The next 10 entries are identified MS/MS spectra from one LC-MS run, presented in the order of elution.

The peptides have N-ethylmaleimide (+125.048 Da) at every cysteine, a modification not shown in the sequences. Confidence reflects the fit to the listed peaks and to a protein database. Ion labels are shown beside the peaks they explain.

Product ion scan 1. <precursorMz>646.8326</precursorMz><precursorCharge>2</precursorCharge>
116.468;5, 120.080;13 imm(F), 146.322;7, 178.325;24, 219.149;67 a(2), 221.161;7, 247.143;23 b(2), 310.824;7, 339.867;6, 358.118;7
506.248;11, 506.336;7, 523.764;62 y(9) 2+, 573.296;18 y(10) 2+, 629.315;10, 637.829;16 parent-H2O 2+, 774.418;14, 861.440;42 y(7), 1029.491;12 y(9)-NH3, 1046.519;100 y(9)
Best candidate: FVGQSEENVRK
Confidence: 90%
Observed mass: 1291.651 Da
Order not fixed by the main ion series: G3-Q4, S5-K11

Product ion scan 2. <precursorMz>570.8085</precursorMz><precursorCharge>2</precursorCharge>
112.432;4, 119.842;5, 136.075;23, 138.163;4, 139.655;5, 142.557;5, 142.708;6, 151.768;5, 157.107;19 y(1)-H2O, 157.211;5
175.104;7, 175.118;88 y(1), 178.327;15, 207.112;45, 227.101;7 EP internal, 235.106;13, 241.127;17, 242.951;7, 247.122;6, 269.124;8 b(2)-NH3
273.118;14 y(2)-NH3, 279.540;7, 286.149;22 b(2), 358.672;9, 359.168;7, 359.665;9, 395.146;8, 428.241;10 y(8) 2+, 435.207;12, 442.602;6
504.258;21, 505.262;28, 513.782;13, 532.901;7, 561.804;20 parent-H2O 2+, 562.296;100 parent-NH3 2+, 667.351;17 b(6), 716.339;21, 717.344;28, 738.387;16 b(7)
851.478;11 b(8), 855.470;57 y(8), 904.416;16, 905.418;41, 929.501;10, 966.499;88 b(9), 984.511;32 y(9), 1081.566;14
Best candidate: REPGLNALDR
Confidence: 99%
Observed mass: 1139.602 Da
Order not fixed by the main ion series: P3-N6

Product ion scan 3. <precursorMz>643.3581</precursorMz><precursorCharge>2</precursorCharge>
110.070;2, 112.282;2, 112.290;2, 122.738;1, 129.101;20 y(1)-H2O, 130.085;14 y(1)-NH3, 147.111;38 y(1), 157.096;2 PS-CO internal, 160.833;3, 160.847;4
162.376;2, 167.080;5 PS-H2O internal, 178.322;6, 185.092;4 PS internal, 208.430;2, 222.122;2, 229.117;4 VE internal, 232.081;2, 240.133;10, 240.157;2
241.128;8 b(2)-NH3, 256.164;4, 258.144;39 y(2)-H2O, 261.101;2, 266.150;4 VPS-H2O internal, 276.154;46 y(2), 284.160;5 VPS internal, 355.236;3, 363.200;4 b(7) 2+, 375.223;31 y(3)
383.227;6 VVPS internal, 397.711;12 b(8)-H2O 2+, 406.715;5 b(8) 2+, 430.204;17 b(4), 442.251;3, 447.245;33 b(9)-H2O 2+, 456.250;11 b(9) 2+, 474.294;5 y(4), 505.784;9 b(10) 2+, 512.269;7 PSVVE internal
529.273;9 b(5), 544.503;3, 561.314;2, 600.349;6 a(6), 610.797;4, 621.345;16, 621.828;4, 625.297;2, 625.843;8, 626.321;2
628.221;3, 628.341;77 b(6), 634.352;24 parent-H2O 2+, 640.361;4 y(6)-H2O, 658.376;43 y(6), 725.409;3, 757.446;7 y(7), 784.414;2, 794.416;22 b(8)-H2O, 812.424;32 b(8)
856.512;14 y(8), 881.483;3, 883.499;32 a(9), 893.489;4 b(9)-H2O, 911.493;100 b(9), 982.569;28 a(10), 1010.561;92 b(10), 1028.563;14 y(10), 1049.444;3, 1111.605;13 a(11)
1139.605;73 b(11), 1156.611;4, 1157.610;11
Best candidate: TRGDVVPSVVEK
Confidence: 99%
Observed mass: 1284.702 Da
Order not fixed by the main ion series: T1-R2, G3-D4

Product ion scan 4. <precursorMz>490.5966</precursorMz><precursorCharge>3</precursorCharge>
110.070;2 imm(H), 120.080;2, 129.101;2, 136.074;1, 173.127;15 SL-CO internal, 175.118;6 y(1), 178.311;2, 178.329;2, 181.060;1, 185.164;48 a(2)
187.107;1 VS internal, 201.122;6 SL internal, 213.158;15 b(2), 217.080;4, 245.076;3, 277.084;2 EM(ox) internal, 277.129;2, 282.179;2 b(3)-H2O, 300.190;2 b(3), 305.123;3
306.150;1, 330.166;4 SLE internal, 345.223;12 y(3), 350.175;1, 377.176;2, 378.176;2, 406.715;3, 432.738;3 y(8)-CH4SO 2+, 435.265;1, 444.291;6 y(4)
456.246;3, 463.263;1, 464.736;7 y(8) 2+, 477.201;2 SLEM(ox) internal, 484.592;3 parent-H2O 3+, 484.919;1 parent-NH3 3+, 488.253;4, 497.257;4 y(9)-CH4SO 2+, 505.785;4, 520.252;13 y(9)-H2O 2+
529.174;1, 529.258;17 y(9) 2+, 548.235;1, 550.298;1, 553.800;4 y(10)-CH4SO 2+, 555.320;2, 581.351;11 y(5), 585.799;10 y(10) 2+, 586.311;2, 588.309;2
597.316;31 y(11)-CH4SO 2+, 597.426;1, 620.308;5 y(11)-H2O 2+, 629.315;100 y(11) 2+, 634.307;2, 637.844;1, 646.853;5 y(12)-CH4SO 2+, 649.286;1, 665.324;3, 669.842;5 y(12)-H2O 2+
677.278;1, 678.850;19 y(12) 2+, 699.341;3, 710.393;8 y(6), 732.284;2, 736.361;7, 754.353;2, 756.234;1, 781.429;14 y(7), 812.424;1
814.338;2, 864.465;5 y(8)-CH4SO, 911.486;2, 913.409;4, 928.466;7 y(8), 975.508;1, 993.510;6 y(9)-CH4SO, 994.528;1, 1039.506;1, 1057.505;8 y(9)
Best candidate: IVSLEM(ox)AEHVGIR
Confidence: 99%
Observed mass: 1468.768 Da
Order not fixed by the main ion series: G11-I12

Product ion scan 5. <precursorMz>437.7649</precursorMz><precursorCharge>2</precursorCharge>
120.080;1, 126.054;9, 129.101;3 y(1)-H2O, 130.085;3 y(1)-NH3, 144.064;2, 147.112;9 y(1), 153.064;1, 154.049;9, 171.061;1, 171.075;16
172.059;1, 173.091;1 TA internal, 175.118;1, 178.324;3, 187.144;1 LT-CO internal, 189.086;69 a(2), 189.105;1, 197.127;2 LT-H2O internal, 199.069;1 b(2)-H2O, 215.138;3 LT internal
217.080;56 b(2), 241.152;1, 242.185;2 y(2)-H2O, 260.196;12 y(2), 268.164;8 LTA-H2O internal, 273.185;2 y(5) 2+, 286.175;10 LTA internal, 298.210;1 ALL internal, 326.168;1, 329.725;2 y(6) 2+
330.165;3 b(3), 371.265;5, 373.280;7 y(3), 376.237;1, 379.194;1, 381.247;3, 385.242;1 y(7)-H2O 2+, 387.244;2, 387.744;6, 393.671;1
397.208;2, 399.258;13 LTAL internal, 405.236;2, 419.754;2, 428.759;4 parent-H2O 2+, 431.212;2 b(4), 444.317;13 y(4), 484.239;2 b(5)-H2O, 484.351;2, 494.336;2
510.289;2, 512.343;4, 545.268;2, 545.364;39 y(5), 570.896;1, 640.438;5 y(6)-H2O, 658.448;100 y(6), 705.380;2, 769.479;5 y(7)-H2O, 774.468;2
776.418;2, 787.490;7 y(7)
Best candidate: SELTALLK
Confidence: 99%
Observed mass: 873.515 Da
Order not fixed by the main ion series: none

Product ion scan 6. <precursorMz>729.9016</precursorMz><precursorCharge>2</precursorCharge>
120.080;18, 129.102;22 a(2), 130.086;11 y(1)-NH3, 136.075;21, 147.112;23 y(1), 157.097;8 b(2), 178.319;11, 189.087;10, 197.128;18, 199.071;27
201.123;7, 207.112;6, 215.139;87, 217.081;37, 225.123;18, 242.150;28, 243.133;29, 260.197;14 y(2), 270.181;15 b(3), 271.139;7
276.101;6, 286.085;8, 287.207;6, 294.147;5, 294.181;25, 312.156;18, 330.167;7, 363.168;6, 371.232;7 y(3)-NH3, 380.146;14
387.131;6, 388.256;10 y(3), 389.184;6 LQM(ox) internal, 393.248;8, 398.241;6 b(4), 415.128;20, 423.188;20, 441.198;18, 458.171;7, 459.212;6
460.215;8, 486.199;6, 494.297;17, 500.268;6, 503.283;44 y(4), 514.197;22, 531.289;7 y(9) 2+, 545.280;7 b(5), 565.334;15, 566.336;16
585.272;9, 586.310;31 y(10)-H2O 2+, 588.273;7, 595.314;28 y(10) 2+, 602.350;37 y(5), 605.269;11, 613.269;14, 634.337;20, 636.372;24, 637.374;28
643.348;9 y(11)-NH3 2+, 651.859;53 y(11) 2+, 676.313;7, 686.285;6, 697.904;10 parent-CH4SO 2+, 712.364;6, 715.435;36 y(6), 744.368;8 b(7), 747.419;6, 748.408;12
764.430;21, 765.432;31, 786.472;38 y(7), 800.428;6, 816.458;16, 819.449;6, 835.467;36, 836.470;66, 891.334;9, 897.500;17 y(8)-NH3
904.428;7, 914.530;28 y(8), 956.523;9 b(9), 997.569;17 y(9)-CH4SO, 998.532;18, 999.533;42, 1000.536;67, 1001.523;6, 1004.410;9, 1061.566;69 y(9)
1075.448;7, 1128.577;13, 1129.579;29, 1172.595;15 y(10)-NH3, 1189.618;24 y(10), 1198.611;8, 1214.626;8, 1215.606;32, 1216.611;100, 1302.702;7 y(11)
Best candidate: GVLQM(ox)QALVDQLK
Confidence: 99%
Observed mass: 1457.789 Da
Order not fixed by the main ion series: G1-V2

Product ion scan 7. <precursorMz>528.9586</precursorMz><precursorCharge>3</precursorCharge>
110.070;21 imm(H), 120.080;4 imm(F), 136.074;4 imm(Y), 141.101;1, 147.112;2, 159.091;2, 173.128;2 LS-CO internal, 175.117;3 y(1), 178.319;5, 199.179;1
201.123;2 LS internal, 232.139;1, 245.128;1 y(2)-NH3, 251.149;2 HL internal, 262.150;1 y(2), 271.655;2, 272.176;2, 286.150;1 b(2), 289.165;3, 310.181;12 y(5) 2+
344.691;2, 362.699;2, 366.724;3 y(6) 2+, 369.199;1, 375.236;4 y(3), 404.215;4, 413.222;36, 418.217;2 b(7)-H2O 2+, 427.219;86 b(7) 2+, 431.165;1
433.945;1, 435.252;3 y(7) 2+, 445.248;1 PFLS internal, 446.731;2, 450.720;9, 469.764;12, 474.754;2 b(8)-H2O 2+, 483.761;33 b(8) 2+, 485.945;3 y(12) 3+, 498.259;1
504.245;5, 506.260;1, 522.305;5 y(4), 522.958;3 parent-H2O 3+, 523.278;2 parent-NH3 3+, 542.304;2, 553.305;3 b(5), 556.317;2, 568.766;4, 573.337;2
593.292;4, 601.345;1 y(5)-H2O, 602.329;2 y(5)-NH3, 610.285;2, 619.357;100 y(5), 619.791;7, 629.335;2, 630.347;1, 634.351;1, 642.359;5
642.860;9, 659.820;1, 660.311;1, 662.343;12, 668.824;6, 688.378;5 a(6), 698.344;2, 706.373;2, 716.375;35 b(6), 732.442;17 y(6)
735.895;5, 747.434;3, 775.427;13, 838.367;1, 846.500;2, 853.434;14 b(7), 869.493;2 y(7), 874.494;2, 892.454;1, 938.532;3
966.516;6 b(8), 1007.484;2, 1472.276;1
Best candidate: ERIPGYHLPFLSR
Confidence: 99%
Observed mass: 1583.854 Da
Order not fixed by the main ion series: I3-G5

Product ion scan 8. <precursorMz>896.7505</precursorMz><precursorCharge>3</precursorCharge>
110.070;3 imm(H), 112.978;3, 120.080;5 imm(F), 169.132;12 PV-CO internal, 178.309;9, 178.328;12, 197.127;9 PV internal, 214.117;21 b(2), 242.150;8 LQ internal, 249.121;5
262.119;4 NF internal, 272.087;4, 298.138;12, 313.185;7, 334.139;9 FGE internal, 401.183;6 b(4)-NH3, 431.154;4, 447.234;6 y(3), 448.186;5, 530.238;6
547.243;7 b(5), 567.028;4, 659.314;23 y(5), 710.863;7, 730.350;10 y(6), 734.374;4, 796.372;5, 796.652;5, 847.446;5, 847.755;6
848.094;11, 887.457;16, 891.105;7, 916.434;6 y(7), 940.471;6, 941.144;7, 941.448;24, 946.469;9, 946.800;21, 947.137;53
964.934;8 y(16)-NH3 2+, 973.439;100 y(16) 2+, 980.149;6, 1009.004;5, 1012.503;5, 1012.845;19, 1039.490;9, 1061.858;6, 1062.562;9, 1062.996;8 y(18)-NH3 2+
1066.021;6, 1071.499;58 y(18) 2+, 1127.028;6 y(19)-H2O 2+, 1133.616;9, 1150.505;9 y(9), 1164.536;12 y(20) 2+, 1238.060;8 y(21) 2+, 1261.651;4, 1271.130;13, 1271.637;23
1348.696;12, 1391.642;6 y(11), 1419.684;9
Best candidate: VNFGEPVPLNDDLQSM(ox)WAPDYHK
Confidence: 90%
Observed mass: 2687.230 Da
Order not fixed by the main ion series: V1-N2, G4-E5, P6-V7, P8-D12, L13-Q14, S15-M16, P19-D20, Y21-K23

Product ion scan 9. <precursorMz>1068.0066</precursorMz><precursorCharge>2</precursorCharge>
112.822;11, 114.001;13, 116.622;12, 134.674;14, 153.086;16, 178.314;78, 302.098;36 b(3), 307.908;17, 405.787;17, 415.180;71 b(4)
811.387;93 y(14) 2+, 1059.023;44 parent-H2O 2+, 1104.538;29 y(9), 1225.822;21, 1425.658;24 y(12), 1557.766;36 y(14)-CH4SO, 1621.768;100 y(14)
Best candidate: DGELVPVSSM(ox)PQWAQEAFK
Confidence: 90%
Observed mass: 2133.999 Da
Order not fixed by the main ion series: D1-E3, P6-V7, S8-M10, P11-K19

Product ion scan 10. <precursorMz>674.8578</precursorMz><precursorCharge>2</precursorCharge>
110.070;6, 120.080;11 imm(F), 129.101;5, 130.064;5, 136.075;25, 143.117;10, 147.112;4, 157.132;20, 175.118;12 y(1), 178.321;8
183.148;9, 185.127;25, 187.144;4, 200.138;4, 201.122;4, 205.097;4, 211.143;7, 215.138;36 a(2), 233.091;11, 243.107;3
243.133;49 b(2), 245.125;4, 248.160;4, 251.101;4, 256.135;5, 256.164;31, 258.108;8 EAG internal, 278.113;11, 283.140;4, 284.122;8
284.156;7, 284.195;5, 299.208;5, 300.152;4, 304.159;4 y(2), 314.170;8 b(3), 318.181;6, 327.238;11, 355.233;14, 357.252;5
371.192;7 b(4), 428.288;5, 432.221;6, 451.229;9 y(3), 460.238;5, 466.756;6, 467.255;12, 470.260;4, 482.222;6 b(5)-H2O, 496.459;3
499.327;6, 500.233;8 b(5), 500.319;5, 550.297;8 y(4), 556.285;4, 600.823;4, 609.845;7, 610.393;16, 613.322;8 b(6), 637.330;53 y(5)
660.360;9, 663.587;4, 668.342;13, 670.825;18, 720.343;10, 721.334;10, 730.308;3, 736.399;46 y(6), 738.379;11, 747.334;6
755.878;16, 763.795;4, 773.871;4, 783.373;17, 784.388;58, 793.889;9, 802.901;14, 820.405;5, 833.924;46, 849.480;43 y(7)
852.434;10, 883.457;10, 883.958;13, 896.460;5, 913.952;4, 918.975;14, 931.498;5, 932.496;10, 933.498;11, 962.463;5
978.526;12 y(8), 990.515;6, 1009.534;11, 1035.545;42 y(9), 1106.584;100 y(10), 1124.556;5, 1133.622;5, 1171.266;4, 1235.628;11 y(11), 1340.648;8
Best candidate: LEAGELVSVFER
Confidence: 99%
Observed mass: 1347.701 Da
Order not fixed by the main ion series: none

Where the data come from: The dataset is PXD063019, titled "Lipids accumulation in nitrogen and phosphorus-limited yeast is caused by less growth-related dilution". The study covers Yarrowia lipolytica and Rhodotorula toruloides. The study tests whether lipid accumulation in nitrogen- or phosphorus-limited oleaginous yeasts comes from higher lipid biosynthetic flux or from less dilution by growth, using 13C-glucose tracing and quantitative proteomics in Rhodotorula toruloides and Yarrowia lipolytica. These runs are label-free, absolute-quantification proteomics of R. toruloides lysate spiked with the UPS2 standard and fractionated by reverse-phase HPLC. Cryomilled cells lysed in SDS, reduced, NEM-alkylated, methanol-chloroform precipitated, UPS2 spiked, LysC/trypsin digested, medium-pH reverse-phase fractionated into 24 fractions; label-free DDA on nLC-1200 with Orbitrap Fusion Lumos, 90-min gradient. Recorded for this sample: strain: IFO0880; material: cells; method: label-free data-dependent acquisition, Orbitrap Fusion Lumos. The peptides result from digestion with trypsin. Fragmentation used: HCD.